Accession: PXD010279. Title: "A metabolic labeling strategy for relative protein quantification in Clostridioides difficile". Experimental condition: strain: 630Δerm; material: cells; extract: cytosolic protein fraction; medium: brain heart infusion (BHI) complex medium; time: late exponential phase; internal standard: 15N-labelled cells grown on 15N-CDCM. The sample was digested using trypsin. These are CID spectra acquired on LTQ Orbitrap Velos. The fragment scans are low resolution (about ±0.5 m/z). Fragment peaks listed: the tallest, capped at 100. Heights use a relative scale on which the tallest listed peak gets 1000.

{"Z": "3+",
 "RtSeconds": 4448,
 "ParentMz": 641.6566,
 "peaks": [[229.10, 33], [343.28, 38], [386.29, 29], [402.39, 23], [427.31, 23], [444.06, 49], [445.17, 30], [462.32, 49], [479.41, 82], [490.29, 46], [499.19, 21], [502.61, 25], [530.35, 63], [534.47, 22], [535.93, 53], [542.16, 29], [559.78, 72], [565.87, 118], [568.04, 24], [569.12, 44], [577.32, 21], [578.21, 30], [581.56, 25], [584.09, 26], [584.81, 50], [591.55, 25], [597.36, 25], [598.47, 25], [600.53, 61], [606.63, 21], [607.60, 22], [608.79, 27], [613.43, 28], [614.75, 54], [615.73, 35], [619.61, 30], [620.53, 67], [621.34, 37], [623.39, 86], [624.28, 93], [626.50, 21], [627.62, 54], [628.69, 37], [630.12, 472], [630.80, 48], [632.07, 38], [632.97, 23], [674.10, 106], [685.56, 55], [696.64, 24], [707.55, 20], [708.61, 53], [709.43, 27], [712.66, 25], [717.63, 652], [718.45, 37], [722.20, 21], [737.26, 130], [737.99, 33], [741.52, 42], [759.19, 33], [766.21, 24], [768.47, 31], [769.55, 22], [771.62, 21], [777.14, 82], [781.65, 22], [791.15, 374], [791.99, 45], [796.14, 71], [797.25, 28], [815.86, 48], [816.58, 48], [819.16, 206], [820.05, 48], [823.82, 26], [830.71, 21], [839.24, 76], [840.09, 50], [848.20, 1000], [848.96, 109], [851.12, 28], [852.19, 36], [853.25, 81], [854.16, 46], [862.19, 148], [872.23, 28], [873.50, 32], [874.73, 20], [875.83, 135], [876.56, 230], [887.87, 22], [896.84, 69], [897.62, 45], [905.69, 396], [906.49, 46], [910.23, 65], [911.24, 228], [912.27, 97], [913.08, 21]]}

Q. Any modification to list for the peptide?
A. Yes. What should be reported: oxidation on M6.

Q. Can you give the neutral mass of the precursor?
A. A neutral mass of 1921.948 Da follows from (m/z − 1.00728) × 3.

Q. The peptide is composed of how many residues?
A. 16 residues in total.

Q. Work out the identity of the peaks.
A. 530.35 [y4]; 479.41 [y8 2+]; 674.10 [y11 2+]; 717.63 [y12 2+]; 791.15 [y13 2+]; 848.20 [y14 2+]; 565.87 [y14 3+]; 905.69 [y15 2+]; 229.10 [b2]; 490.29 [b4]; 577.32 [b5]; 853.25 [b7]; 854.16 [b7 iso1]

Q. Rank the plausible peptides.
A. LDNFSM[+15.9949]EIADKIQQVR
Conf.: secure